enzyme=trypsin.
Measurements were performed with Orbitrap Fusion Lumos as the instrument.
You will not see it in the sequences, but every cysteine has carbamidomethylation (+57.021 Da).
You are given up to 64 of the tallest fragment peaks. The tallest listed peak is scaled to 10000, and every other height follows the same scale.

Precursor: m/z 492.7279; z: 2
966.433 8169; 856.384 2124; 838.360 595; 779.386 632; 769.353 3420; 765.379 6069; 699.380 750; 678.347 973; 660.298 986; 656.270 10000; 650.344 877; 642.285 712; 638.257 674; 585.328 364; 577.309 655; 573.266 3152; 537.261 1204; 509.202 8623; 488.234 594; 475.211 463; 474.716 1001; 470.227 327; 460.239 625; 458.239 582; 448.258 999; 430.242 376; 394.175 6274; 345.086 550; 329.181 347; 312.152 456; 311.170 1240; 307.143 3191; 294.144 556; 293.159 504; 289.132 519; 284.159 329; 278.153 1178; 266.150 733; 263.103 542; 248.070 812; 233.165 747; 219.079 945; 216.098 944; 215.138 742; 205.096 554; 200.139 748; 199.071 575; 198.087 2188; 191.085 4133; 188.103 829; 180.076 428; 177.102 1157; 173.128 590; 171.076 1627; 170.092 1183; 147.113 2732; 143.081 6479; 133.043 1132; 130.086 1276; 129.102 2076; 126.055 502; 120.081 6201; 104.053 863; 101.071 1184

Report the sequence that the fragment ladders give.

Charge 2+ and m/z 492.7279 put the neutral mass of the precursor at 983.441 Da.

y series, C-terminal end first, starting from the mass of water plus a proton (19.018):
y1 147.113: +128.095 = K
y2 307.143: +160.030 = C(+57.02)
y3 394.175: +87.032 = S
y4 509.202: +115.027 = D
y5 656.270: +147.068 = F
y6 769.353: +113.083 = L/I
y7 856.384: +87.031 = S
What is left from the last y ion to MH+: 128.06 = Q

b series, N-terminal end first, starting from the mass of a proton (1.007):
b2 216.098: +215.091 = possibly N + T, or Q + S
b3 329.181: +113.083 = L/I

Peptide: QSLFDSCK | calculated mass: 983.438 Da. Telling L from I takes more than these masses.

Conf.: secure, 99%
Fragment ions: {"147.113": "y1 +K", "307.143": "y2 +C", "394.175": "y3 +S", "509.202": "y4 +D", "656.270": "y5 +F", "769.353": "y6 +L", "856.384": "y7 +S", "216.098": "b2 +QS", "329.181": "b3 +L", "129.102": "y1-H2O", "130.086": "y1-NH3", "289.132": "y2-H2O", "638.257": "y5-H2O", "198.087": "b2-H2O", "199.071": "b2-NH3", "311.170": "b3-H2O", "312.152": "b3-NH3", "458.239": "b4-H2O", "573.266": "b5-H2O", "660.298": "b6-H2O", "101.071": "a1", "188.103": "a2", "248.070": "internal-SC", "263.103": "internal-FD", "120.081": "imm(F)", "133.043": "imm(C(cam))"}